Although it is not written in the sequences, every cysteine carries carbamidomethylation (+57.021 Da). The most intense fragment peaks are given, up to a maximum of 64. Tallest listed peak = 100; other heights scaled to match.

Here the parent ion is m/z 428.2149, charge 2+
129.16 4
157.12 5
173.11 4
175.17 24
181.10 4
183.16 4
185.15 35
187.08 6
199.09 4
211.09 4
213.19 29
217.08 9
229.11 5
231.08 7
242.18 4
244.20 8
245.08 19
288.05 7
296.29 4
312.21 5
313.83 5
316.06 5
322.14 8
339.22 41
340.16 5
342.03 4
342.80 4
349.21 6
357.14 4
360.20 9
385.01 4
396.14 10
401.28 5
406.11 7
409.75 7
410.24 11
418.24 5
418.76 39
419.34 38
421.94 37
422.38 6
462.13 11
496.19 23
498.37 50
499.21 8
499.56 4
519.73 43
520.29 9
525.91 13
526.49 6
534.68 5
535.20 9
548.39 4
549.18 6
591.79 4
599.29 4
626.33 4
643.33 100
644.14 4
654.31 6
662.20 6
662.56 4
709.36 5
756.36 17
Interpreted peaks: [(349.21, "y3 +SDK"), (496.19, "y4 +F"), (643.33, "y5 +M[Oxidation]"), (756.36, "y6 +L"), (213.19, "b2 +VL"), (360.20, "b3 +M[Oxidation]"), (709.36, "b6 +FSD"), (129.16, "y1-H2O"), (244.20, "y2-H2O"), (245.08, "y2-NH3"), (626.33, "y5-NH3"), (185.15, "a2"), (418.76, "precursor-H2O++"), (644.14, "y5 isotope")]
Plausible peptides: {"VLM[Oxidation]FSDK": 0.98}
Chemical formula: C38H62N8O12S | Calculated monoisotopic mass: 854.4208 Da | Error: -6.5 ppm | Cleavages seen: 5 of 6 | Protein match: Non-specific serine/threonine protein kinase (AB1Y20_001967, A0AB34J833) | Organism: Prymnesium parvum

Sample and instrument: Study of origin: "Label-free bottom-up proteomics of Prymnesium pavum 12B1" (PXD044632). The sample comes from Prymnesium parvum. Recorded for this sample: strain: 12B1; material: lyophilized cell pellet; extract: tryptic peptides (urea/SDS lysate). For digestion, trypsin was used. The fragmentation method was CID, and the measurements were made on Orbitrap Fusion. The fragment scans are low resolution (about ±0.5 m/z).